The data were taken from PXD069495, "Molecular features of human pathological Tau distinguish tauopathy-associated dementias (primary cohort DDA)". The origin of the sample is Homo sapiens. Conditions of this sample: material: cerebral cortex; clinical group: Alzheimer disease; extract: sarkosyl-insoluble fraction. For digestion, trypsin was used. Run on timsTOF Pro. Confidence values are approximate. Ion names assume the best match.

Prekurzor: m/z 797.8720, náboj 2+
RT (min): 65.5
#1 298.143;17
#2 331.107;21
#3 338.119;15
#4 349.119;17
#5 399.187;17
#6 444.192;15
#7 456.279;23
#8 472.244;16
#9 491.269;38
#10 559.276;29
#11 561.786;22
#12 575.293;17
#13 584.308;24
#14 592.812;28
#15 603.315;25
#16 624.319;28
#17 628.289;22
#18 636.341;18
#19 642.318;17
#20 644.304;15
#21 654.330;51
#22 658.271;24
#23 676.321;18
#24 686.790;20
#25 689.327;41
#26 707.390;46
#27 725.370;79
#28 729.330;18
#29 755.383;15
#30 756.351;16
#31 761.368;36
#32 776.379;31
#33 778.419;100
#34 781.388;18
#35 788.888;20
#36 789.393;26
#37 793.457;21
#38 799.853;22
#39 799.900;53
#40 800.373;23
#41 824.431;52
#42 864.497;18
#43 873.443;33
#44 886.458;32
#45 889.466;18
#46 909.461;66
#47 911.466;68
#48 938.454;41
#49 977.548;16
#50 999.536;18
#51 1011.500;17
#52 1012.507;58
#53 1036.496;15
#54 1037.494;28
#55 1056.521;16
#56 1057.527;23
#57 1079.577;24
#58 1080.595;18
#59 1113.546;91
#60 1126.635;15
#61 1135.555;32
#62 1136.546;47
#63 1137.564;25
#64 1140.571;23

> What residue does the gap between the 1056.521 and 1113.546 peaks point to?
The spacing of 57.025 matches glycine (G), whose residue mass is 57.021.

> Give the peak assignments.
636.341	y5
707.390	y6 +A
778.419	y7 +A
909.461	y8 +M
1056.521	y9 +F
1113.546	y10 +G
644.304	y11^2 +C(pam)

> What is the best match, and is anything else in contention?
SGYC(pam)GFMAANLYAR - confident, 99%

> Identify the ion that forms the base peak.
The ion observed at m/z 778.419 is y7. It represents the last 7 residues (AANLYAR), charge 1+.